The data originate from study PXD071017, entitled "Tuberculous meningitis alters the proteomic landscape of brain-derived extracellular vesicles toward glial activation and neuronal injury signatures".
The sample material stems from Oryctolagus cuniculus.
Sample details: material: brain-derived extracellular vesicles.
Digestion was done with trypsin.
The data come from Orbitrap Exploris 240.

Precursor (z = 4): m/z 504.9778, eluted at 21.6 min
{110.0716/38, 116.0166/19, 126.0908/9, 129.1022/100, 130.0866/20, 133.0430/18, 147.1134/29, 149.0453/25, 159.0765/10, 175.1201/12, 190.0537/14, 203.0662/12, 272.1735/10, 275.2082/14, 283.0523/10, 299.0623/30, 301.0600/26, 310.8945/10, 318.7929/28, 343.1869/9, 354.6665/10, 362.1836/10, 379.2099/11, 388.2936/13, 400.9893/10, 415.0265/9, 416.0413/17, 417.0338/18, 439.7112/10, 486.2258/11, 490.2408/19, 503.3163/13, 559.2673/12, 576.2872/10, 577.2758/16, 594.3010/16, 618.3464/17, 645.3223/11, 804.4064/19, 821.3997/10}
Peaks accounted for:
147.1134: y1 +K
275.2082: y2 +K
388.2936: y3 +L
503.3163: y4 +D
618.3464: y5 +D
804.4064: y7 +GE
379.2099: b3 +QLH
594.3010: b5 +QS
129.1022: y1-H2O
130.0866: y1-NH3
362.1836: b3-NH3
490.2408: b4-NH3
576.2872: b5-H2O
577.2758: b5-NH3
110.0716: imm(H)
133.0430: imm(C(cam))
Leading candidate: QLHQSC[Carbamidomethyl]QTDDGEDDLKK
P(correct): 99%
Elemental formula: C80H129N25O34S; Calculated mass: 2015.8854 Da; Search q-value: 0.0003; Protein's organism: Oryctolagus cuniculus; Measured neutral mass: 2015.882 Da; Order not fixed by the main ion series: Q1-H3, Q4-S5, C6-D10, G11-E12